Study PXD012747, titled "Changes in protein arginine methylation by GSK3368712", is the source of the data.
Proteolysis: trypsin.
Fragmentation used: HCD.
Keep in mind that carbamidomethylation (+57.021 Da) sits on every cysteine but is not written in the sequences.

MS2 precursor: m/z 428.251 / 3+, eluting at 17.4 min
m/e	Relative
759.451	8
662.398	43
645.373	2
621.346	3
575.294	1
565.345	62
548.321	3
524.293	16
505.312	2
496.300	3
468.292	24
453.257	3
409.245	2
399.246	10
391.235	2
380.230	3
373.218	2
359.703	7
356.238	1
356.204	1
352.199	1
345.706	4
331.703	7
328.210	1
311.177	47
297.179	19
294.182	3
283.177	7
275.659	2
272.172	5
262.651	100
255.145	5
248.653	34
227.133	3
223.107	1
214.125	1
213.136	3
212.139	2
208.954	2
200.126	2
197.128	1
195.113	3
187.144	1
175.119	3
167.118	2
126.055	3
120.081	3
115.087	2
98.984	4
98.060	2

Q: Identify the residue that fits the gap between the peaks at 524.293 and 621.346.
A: Subtraction gives 97.053, which matches the residue mass of proline (P) (97.053).

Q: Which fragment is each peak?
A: internal PP-CO (167.118), y1 (175.119), internal PP (195.113), internal PV (197.128), b5^2+ (214.125), y2-NH3 (255.145), b6^2+ (262.651), y2 (272.172), y5^2+ (283.177), internal PPV (294.182), b7^2+ (311.177), a4 (328.210), y6^2+ (331.703), b4 (356.204), b8^2+ (359.703), y7^2+ (380.230), internal PPPV (391.235), y12^3+ (409.245), y4 (468.292), a6 (496.300), b6 (524.293), y5-NH3 (548.321), y5 (565.345), b7 (621.346), y6-NH3 (645.373), y6 (662.398), y7 (759.451)

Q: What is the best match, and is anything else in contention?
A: {"GR[+14.0157]GAAPPPPPVPR": "very high, 99%"}